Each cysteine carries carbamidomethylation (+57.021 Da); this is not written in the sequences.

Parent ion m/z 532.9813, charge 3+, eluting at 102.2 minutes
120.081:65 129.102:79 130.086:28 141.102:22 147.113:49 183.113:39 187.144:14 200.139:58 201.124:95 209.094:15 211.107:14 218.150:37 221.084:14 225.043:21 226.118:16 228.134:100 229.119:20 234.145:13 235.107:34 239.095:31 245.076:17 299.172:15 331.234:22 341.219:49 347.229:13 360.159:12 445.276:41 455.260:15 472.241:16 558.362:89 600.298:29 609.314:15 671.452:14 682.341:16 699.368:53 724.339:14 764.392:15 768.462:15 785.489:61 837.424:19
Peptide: LNKEDVINILNLAK, 0.99
Modifications: none
Monoisotopic mass: 1595.9247 Da
Error: -1.6 ppm
Matched intensity: 70%
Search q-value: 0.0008
Neutral mass: 1595.922 Da
Stretches of unproven order: L1-N2, K3-D5
Assignments: 129.102 y1-18, 130.086 y1-17, 147.113 y1, 200.139 a2, 201.124 y2-17, 211.107 b2-17, 218.150 y2, 228.134 b2, 245.076 internal ED, 299.172 internal NLA, 331.234 y3, 341.219 internal INI, 445.276 y4, 455.260 internal NILN, 472.241 internal KEDV, 558.362 y5, 600.298 b5, 671.452 y6, 682.341 b6-17, 699.368 b6, 768.462 y7-17, 785.489 y7

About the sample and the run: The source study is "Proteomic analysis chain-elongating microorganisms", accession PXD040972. The sample: organism: Clostridium kluyveri-dominated enrichment culture; material: cell pellet; medium: mineral medium. For digestion, trypsin was used. The peptide ions were fragmented by HCD; the mass spectrometer was Q Exactive.